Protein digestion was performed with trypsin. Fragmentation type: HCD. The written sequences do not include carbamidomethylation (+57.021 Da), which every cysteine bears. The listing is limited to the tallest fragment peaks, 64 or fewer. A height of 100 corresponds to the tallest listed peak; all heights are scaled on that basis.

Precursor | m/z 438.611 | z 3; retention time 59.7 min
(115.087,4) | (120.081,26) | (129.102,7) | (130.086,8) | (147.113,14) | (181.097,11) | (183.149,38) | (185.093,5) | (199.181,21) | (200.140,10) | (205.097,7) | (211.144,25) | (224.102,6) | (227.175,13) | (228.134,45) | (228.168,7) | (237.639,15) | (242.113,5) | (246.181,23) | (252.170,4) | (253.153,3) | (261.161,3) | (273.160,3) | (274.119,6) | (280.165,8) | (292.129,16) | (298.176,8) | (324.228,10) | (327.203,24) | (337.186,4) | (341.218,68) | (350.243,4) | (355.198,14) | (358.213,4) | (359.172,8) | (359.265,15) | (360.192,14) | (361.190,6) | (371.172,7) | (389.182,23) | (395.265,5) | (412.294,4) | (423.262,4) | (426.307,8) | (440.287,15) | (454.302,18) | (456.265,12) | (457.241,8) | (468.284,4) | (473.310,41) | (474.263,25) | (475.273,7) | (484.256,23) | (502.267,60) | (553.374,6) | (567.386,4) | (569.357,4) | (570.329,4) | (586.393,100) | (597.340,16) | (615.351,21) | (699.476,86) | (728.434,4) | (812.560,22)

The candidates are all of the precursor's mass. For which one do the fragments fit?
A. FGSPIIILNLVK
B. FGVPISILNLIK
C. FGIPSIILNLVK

Answer: A

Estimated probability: 99%
Explained peaks:
586.393,y5+
699.476,y6+
341.218,internal ILN
502.267,b5+
228.134,internal LN
473.310,y4+
183.149,internal PI-CO
120.081,F immonium
211.144,internal PI
327.203,internal NLV
246.181,y2+
484.256,b5-H2O+
389.182,b4+
812.560,y7+
199.181,internal II-CO
615.351,b6+
454.302,internal IILN
292.129,b3+
597.340,b6-H2O+
440.287,internal LNLV
359.265,y3+
147.113,y1+
355.198,internal GSPI
227.175,internal II
200.140,internal LN-CO
324.228,internal PII
298.176,internal SPI
280.165,internal SPI-H2O
130.086,y1-NH3+
371.172,b4-H2O+
129.102,y1-H2O+
205.097,b2+
361.190,a4+
274.119,b3-H2O+
224.102,internal GSP-H2O
242.113,internal GSP
185.093,internal SP
350.243,y6++
728.434,b7+